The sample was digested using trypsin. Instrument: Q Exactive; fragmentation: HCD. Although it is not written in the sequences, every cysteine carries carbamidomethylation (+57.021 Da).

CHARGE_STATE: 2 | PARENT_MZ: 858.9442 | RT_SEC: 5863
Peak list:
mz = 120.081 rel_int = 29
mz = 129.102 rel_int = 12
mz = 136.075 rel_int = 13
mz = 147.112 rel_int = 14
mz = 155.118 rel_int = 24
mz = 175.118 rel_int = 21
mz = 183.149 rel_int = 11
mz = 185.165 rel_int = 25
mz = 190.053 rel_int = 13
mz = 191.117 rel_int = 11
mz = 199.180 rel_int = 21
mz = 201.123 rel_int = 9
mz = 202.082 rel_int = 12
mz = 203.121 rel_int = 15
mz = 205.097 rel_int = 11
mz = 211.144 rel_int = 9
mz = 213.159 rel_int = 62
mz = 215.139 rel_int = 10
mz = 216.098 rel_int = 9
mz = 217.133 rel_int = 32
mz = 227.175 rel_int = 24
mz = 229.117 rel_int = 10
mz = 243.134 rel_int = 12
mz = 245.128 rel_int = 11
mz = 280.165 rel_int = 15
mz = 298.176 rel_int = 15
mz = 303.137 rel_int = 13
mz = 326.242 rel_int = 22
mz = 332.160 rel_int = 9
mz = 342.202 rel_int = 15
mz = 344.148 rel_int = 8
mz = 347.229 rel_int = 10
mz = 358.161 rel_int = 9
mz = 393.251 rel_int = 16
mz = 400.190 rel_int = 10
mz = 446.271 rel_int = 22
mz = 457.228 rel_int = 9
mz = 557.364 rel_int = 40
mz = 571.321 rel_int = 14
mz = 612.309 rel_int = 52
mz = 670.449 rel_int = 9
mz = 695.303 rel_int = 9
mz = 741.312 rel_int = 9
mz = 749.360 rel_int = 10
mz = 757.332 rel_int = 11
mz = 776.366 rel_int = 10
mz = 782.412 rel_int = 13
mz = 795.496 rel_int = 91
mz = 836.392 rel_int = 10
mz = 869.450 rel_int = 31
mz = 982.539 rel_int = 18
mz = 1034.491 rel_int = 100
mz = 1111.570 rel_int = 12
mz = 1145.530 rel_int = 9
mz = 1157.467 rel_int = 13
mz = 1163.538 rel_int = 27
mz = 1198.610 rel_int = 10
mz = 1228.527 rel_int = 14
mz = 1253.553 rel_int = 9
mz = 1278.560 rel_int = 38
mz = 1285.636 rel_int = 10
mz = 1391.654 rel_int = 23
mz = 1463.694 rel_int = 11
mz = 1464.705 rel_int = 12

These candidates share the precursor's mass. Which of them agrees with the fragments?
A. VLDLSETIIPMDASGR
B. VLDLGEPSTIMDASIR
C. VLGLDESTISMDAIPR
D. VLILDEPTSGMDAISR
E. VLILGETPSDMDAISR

D, sequence VLILDEPTSGMDAISR. b and y ions that find a matching peak: 2 for A, 3 for B, 3 for C, 10 for D and 6 for E.

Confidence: confident
Fragment matches: 175.118 = y1; 185.165 = a2; 213.159 = b2; 326.242 = b3; 342.202 = ILD internal; 358.161 = LDE internal; 446.271 = y4; 749.360 = y7; 836.392 = y8; 1034.491 = y10; 1145.530 = y11-H2O; 1163.538 = y11; 1278.560 = y12; 1391.654 = y13